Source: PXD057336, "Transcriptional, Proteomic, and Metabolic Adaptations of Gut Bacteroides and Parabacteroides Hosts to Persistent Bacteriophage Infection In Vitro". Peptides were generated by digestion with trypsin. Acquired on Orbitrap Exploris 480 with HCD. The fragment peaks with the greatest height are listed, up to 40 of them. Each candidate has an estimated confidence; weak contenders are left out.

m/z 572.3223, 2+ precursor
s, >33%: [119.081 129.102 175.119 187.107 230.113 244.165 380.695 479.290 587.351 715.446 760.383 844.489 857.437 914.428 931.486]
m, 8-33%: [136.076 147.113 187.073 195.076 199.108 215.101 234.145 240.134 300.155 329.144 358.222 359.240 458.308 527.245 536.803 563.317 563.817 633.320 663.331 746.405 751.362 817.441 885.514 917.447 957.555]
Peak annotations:
| m/z | ion |
|---|---|
| 175.119 | y1 |
| 359.240 | y3 |
| 458.308 | y4 |
| 587.351 | y5 |
| 715.446 | y6 |
| 358.222 | y6²⁺ |
| 844.489 | y7 |
| 479.290 | y8²⁺ |
| 536.803 | y9²⁺ |
| 187.073 | b2 |
| 300.155 | b3 |
| 563.317 | precursor-H2O²⁺ |
| 563.817 | precursor-H2O²⁺ 13C |
Leading candidate: ADLEKEVALR (50%); alternatively ADLEKEVAIR (50%)
Observed mass: 1142.630 Da
Probable second peptide in the scan: DVNALNGESVK, charge 2, m/z 573.29; its peaks: y1 147.113, b2 215.101, b3 329.144, y6 633.320, y7 746.405, y8 817.441, y9 931.486